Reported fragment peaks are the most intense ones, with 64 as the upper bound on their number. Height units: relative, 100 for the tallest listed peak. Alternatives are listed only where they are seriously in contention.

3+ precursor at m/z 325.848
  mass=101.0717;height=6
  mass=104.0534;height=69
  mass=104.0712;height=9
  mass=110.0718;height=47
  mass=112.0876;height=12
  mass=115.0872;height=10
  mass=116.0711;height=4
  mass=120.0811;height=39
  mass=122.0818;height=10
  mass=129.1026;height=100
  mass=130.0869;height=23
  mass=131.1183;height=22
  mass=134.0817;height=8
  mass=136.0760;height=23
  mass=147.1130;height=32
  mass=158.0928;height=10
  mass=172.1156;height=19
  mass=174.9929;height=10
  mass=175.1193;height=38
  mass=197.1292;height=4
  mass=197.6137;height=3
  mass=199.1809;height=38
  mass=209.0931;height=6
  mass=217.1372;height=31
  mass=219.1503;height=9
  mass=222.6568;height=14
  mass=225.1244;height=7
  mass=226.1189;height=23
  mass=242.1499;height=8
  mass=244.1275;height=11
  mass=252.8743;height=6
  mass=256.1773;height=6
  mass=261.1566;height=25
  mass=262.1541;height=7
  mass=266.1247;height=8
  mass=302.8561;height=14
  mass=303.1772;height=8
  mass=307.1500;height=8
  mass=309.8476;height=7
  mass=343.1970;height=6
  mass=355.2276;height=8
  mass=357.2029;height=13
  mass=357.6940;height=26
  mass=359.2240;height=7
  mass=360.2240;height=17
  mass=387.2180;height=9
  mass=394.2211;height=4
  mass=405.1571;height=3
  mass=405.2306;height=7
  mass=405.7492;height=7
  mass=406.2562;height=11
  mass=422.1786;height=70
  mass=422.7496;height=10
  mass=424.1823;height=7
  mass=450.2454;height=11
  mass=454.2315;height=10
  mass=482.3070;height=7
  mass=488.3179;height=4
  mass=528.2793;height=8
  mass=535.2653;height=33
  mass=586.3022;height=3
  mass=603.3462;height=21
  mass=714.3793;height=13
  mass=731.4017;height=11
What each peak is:
y1 +K 147.11
y2 +N 261.16
y3 +V 360.22
y4 +K 488.32
y5 +D 603.35
y6 +Q 731.40
y7++ +L 422.75
y1-H2O 129.10
y1-NH3 130.09
y2-NH3 244.13
y3-NH3 343.20
y6-NH3 714.38
y6-H2O++ 357.20
y6-NH3++ 357.69
a2 217.14
imm Q 101.07
imm M 104.05
Suggested sequence: MLQDKVNK
Estimated confidence: 0.99
Mods: none; Molecular formula: C41H74N12O13S; Calculated mass: 974.5219 Da; Matched intensity: 39%; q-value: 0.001; Protein: Kinectin (KTN1, Q86UP2); Residues: 1049-1056; Organism: Homo sapiens; Observed mass: 974.522 Da; Residues whose order the peaks leave open: none

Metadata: Species in the dataset: Homo sapiens and Mus musculus. For digestion, trypsin was used. Precursor fragmentation: HCD.